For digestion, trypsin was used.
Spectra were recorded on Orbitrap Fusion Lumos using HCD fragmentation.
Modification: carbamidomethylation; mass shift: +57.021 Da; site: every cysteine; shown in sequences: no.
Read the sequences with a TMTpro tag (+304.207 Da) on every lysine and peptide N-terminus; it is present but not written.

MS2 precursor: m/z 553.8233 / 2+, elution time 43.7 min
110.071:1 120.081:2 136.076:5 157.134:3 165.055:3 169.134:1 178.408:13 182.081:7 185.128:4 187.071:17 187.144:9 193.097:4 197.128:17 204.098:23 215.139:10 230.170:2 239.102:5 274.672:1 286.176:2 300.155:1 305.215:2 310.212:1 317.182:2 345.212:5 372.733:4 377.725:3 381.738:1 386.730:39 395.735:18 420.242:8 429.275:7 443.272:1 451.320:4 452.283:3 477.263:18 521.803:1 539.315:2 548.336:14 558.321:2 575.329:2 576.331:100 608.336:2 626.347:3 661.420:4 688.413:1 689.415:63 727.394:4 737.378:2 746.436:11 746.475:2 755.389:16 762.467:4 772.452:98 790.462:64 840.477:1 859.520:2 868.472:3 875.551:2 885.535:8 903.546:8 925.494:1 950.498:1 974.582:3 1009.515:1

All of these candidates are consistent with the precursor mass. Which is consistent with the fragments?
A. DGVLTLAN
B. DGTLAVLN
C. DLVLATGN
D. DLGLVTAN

Answer: A, DGVLTLAN. Count the b and y ions that match: 9 for A, 4 for B, 2 for C and 4 for D.

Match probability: 99%
Annotated peaks:
ion	m/z
LA-CO internal	157.134
LA internal	185.128
y2-NH3	187.071
LT-CO internal	187.144
LT-H2O internal	197.128
y2	204.098
LT internal	215.139
TLA internal	286.176
y3-NH3	300.155
tag ion	305.215
y3	317.182
b1	420.242
b2	477.263
a3	548.336
b3-H2O	558.321
b3	576.331
a4	661.420
b4	689.415
a5	762.467
b5-H2O	772.452
b5	790.462
a6	875.551
b6-H2O	885.535
b6	903.546
b7	974.582